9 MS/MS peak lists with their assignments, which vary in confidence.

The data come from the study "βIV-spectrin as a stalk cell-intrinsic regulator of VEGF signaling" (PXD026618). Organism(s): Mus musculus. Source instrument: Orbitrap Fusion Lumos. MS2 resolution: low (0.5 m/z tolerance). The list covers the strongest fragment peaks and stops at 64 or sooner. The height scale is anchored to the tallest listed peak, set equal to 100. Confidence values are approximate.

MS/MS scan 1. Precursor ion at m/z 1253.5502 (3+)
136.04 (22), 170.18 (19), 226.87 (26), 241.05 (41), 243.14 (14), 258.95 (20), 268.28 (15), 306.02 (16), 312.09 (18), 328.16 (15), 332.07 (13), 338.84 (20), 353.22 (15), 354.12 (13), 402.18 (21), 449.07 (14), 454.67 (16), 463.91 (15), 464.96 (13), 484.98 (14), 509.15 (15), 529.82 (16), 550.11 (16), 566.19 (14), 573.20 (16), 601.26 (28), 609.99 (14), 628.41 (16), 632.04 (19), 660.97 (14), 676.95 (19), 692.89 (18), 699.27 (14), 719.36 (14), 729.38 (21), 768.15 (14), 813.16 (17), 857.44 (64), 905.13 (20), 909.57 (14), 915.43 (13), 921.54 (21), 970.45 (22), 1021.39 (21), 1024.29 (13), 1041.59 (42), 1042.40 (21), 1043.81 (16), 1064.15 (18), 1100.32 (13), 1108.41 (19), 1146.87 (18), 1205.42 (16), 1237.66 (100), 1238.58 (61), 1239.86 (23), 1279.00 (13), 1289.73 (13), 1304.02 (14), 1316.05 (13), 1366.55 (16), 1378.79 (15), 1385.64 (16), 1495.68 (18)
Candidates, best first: unassigned

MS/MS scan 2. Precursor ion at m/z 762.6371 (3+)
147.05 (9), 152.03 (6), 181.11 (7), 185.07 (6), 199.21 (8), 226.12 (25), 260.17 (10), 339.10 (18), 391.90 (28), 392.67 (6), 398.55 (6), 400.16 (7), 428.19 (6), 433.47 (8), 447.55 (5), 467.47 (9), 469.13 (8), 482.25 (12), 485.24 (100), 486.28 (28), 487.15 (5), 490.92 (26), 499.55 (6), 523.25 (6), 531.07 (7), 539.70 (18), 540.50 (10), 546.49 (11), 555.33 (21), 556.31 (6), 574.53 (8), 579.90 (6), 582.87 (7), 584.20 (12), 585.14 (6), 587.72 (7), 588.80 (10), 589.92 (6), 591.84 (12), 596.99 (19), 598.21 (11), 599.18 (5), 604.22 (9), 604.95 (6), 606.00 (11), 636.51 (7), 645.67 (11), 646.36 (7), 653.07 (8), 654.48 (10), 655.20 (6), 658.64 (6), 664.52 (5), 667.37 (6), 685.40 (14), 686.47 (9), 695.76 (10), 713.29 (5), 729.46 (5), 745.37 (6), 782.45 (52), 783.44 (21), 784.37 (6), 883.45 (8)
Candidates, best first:
#1 KRDS[Phospho]ES[Phospho]ES[Phospho]DETPTVPQLK [70%]
#2 KRDSES[Phospho]ES[Phospho]DET[Phospho]PTVPQLK [10%]
#3 KRDS[Phospho]ES[Phospho]ESDET[Phospho]PTVPQLK [10%]
#4 KRDS[Phospho]ESES[Phospho]DET[Phospho]PTVPQLK [5%]
Peak labels under the best match: 147.05 -> y1 | 260.17 -> y2 | 391.90 -> y7++ | 400.16 -> b3 | 447.55 -> b7-H3PO4++ | 485.24 -> y4 | 486.28 -> y4 13C | 531.07 -> b8-H3PO4++ | 555.33 -> y10-H2O++ | 584.20 -> y5 | 585.14 -> y5 13C | 588.80 -> b9-H3PO4++ | 667.37 -> y6-H2O | 685.40 -> y6 | 782.45 -> y7 | 783.44 -> y7 13C | 883.45 -> y8

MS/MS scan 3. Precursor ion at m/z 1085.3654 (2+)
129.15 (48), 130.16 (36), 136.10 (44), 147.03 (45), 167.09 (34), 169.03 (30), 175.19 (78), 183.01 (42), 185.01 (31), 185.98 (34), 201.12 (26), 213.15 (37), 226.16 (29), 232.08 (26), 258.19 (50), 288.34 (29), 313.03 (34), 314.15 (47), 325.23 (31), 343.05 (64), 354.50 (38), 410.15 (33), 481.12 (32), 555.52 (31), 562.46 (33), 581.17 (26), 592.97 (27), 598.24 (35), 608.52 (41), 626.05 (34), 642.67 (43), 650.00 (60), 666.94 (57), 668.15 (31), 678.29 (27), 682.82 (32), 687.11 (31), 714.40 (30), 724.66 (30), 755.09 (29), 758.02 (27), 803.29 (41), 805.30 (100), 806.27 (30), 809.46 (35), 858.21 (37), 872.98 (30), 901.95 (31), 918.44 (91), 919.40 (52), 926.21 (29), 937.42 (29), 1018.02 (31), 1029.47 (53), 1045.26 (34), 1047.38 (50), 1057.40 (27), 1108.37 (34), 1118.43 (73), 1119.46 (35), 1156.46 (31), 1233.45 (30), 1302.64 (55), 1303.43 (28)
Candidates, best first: no peptide assigned

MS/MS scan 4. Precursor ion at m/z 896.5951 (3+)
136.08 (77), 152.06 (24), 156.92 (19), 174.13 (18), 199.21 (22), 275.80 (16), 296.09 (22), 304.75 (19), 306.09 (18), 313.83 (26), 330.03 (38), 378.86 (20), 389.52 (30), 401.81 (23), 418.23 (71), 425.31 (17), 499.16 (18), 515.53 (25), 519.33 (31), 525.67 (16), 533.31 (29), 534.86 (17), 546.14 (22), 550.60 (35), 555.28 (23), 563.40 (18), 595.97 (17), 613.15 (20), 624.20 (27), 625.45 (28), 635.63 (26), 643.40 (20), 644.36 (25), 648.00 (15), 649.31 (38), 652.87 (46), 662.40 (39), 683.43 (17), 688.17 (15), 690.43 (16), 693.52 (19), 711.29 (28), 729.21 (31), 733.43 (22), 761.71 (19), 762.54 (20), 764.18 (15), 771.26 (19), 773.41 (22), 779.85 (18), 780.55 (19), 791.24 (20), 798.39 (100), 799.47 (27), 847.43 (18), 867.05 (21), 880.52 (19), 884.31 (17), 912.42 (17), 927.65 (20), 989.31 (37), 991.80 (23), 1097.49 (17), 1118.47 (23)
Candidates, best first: no reliable match

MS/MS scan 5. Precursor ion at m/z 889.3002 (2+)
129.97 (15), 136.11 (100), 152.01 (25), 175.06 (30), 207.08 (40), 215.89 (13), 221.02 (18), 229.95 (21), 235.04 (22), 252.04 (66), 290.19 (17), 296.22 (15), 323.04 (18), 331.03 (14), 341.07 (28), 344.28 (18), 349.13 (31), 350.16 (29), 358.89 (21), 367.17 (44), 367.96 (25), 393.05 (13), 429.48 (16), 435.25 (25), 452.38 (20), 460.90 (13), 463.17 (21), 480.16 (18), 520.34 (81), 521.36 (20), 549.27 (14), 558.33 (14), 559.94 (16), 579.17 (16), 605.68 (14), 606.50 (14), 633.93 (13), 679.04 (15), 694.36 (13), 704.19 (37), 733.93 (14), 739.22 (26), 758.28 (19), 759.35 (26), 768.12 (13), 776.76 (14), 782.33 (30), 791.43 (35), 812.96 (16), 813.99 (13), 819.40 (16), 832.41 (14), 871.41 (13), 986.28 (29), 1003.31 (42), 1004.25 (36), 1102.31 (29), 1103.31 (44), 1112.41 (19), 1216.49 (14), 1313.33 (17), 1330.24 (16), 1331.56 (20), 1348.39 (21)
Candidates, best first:
#1 HNDIVDS[Phospho]DS[Phospho]DTEDR [98%]
Mass error: -1.0 ppm
Order taken from the database: H1-N2, S7-D10, T11-E12
Peak labels: 175.06 -> y1 | 235.04 -> b2-NH3 | 252.04 -> b2 | 290.19 -> y2 | 349.13 -> b3-H2O | 367.17 -> b3 | 463.17 -> b4-NH3 | 480.16 -> b4 | 520.34 -> y4 | 521.36 -> y4 13C | 579.17 -> b5 | 694.36 -> b6 | 704.19 -> y6-H3PO4 | 819.40 -> y7-H3PO4 | 986.28 -> y8-H3PO4 | 1313.33 -> y11-H3PO4

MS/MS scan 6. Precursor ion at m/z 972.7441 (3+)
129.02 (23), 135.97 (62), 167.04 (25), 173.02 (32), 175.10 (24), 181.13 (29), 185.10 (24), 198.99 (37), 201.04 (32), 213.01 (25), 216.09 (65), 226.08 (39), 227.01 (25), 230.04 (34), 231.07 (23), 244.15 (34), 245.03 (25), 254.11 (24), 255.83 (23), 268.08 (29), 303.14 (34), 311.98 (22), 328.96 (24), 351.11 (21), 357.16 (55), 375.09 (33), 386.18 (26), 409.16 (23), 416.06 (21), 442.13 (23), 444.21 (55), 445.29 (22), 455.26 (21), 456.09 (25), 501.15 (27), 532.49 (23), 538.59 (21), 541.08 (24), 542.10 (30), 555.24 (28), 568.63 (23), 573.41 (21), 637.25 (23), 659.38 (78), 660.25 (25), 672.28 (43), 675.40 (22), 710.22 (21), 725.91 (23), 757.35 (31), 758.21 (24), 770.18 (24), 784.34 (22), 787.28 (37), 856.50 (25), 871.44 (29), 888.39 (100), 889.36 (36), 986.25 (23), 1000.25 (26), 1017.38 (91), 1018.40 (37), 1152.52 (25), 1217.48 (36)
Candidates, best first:
#1 SQSSEGVS[Phospho]SLSSSPSNSLETQSQSLS[Phospho]R [25%]
#2 SQSSEGVSSLSSS[Phospho]PSNSLETQSQSLS[Phospho]R [20%]
#3 SQSSEGVSS[Phospho]LSSSPSNSLETQSQSLS[Phospho]R [15%]
#4 SQSS[Phospho]EGVSSLSSSPSNSLETQSQSLS[Phospho]R [5%]
Peak labels under the best match: 175.10 -> y1 | 216.09 -> b2 | 244.15 -> y2-H3PO4 | 303.14 -> b3 | 357.16 -> y3-H3PO4 | 444.21 -> y4-H3PO4 | 445.29 -> y4-H3PO4 13C | 455.26 -> y3 | 501.15 -> b5-H2O | 542.10 -> y4 | 659.38 -> y6-H3PO4 | 660.25 -> y6-H3PO4 13C | 675.40 -> b7 | 757.35 -> y6 | 787.28 -> y7-H3PO4 | 888.39 -> y8-H3PO4 | 889.36 -> y8-H3PO4 13C | 986.25 -> y8 | 1017.38 -> y9-H3PO4 | 1018.40 -> y9-H3PO4 13C | 1217.48 -> y11-H3PO4

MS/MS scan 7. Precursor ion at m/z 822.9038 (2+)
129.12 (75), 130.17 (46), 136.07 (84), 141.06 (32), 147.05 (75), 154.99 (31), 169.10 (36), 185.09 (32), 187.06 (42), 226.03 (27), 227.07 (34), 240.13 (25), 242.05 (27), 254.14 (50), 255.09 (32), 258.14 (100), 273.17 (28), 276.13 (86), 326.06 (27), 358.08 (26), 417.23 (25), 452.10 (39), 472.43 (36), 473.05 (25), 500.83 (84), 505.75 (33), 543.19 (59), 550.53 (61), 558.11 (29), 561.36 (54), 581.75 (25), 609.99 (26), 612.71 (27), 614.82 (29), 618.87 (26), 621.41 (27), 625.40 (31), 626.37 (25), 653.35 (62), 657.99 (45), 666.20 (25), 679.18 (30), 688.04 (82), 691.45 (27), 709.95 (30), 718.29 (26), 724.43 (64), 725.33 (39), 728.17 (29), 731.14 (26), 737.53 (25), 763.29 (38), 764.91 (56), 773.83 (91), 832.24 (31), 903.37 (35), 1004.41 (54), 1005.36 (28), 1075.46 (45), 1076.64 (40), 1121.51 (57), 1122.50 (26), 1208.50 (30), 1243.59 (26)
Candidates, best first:
#1 TAS[Phospho]PSPLRPDAPVEK [90%]
#2 T[Phospho]ASPSPLRPDAPVEK [10%]
Mass error: +0.6 ppm
Order taken from the database: T1-S3, P6-D10, A11-V13
Peak labels under the best match: 147.05 -> y1 | 154.99 -> b2-H2O | 242.05 -> b3-H3PO4 | 276.13 -> y2 | 358.08 -> y3-NH3 | 543.19 -> y5 | 561.36 -> y10++ | 653.35 -> y12++ | 773.83 -> precursor-H3PO4++ | 1004.41 -> b10-H3PO4 | 1005.36 -> b10-H3PO4 13C | 1075.46 -> b11-H3PO4 | 1121.51 -> y10 | 1122.50 -> y10 13C | 1208.50 -> y11

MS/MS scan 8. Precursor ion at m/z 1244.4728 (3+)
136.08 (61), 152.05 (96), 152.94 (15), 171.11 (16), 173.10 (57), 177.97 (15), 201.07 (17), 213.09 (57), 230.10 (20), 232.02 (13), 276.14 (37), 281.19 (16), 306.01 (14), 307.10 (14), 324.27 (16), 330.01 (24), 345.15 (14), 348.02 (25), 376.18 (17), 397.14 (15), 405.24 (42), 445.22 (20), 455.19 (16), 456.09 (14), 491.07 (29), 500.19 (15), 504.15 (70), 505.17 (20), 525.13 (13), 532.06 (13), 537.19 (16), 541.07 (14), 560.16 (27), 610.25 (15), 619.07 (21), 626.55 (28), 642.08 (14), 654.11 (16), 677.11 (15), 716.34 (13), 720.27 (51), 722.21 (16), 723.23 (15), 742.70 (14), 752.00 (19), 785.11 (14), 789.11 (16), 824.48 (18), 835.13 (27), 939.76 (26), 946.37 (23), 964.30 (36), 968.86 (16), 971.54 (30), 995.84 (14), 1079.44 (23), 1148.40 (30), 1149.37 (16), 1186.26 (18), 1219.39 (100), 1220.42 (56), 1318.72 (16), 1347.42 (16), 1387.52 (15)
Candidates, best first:
#1 TVSTQHSTES[Phospho]QDNDQPDYDSVAS[Phospho]DEDTDVETR [40%]
#2 TVSTQHSTESQDNDQPDYDS[Phospho]VAS[Phospho]DEDTDVETR [25%]
#3 TVSTQHS[Phospho]TESQDNDQPDYDSVAS[Phospho]DEDTDVETR [10%]
#4 TVSTQHSTESQDNDQPDY[Phospho]DSVAS[Phospho]DEDTDVETR [5%]
Peak labels under the best match: 136.08 -> imm Y | 173.10 -> a2 | 201.07 -> b2 | 276.14 -> y2 | 405.24 -> y3 | 500.19 -> b5-NH3 | 504.15 -> y4 | 505.17 -> y4 13C | 610.25 -> y11-H3PO4++ | 619.07 -> y5 | 654.11 -> b6 | 720.27 -> y6 | 835.13 -> y7 | 946.37 -> y8-H2O | 964.30 -> y8 | 971.54 -> b9 | 1079.44 -> y9 | 1148.40 -> y10-H3PO4 | 1149.37 -> y10-H3PO4 13C | 1219.39 -> y11-H3PO4 | 1220.42 -> y11-H3PO4 13C

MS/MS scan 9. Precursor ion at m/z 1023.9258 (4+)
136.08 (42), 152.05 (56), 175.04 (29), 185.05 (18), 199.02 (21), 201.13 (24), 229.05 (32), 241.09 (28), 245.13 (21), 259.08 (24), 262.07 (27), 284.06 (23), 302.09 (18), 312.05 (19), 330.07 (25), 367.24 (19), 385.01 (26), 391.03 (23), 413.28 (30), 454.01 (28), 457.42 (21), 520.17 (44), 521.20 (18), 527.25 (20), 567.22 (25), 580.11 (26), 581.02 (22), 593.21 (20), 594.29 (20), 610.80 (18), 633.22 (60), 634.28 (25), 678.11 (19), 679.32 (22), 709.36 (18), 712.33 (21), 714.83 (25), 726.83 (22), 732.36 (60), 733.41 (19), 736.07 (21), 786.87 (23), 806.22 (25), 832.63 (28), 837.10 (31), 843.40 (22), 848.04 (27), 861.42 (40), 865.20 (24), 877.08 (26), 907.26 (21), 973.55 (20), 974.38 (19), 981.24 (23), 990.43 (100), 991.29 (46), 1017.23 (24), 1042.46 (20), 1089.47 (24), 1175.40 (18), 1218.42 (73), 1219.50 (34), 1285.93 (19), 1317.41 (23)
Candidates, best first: no reliable match